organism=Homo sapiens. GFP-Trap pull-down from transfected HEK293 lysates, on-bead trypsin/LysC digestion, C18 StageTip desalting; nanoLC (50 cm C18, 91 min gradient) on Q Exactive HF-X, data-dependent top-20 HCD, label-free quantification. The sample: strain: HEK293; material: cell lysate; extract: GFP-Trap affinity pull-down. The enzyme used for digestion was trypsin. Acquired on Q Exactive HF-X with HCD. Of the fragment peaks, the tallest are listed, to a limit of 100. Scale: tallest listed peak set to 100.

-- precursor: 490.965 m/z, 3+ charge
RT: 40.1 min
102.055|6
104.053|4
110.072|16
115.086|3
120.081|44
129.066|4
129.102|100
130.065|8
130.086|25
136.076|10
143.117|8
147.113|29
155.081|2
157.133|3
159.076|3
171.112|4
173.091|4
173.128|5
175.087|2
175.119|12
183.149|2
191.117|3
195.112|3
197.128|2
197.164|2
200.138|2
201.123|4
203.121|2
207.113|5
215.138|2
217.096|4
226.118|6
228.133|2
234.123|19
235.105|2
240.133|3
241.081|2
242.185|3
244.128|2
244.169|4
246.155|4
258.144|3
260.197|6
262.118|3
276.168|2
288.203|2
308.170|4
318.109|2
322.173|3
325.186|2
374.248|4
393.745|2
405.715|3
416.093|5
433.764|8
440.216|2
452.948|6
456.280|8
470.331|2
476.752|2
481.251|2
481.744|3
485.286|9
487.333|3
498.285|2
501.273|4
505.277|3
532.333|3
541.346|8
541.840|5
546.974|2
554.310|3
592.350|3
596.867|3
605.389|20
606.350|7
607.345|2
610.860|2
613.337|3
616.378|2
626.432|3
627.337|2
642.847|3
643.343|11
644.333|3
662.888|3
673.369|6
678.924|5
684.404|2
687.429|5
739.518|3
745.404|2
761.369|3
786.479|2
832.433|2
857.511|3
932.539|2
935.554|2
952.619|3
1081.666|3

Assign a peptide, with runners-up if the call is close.
NFKENVIRPILK [99%]

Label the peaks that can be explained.
102.055: imm E, 120.081: imm F, 129.102: y1-H2O, 130.086: y1-NH3, 147.113: y1, 234.123: a2, 242.185: y2-H2O, 260.197: y2, 262.118: b2, 452.948: y11+++, 470.331: y4, 485.286: precursor-NH3+++, 501.273: b8++, 532.333: y9-H2O++, 541.346: y9++, 596.867: y10-NH3++, 605.389: y10++, 606.350: b10++, 626.432: y5, 662.888: b11++, 678.924: y11++, 739.518: y6, 952.619: y8, 1081.666: y9